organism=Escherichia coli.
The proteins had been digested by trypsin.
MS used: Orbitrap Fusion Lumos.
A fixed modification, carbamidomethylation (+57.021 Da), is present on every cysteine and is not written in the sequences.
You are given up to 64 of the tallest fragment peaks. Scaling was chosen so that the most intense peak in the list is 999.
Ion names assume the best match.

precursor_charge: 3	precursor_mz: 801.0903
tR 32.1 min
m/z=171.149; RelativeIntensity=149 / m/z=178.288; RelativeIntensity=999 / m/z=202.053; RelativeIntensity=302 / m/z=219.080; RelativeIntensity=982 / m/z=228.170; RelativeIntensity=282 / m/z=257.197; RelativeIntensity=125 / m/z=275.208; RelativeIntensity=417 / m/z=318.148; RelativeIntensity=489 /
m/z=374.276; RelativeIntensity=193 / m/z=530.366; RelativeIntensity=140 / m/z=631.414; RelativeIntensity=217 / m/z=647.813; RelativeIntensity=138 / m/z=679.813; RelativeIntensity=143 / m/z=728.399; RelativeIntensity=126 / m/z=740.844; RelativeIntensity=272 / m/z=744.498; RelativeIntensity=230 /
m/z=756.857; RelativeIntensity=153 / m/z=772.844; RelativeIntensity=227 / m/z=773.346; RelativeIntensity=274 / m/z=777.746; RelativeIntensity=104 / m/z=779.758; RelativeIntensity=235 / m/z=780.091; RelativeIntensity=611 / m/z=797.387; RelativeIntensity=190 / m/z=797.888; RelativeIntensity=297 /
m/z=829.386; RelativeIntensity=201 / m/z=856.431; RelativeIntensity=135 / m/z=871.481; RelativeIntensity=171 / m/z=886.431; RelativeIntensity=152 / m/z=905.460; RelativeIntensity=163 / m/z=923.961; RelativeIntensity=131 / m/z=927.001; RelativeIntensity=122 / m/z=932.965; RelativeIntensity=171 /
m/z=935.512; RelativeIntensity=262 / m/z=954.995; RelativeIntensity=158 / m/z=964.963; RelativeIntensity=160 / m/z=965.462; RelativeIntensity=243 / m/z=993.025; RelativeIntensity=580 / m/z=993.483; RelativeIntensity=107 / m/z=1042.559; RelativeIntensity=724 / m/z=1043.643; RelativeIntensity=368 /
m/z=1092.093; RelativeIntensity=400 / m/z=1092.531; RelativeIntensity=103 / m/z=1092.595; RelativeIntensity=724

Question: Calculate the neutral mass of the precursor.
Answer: First m/z − 1.00728, then × 3: 2400.249 Da.

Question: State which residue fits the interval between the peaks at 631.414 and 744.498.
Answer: Peak-to-peak difference 113.084; matches leucine or isoleucine (L/I), residue mass 113.084.

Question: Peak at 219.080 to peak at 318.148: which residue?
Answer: A difference of 99.068 is observed; it matches valine (V), residue mass 99.068.

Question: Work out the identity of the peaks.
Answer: 275.208 [y2 +KK], 374.276 [y3 +V], 530.366 [y5 +GV], 631.414 [y6 +T], 744.498 [y7 +I], 1043.643 [y10 +GEI], 871.481 [y15++], 935.512 [y16++ +Q], 993.025 [y17++ +D], 1042.559 [y18++ +V], 1092.093 [y19++ +V], 728.399 [y19+++], 219.080 [b2 +AM(ox)], 318.148 [b3 +V], 679.813 [b11++], 772.844 [b13++ +GE], 829.386 [b14++ +I], 964.963 [b17++ +ITG], 257.197 [y2-H2O], 927.001 [y16-NH3++], 779.758 [precursor-CH4SO+++], 228.170 [VK internal], 773.346 [b13++ isotope], 780.091 [precursor-CH4SO+++ isotope], 965.462 [b17++ isotope], 1092.595 [y19++ isotope]

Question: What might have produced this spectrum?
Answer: AM(ox)VVDQFREHEGEIITGVVKK - 0.99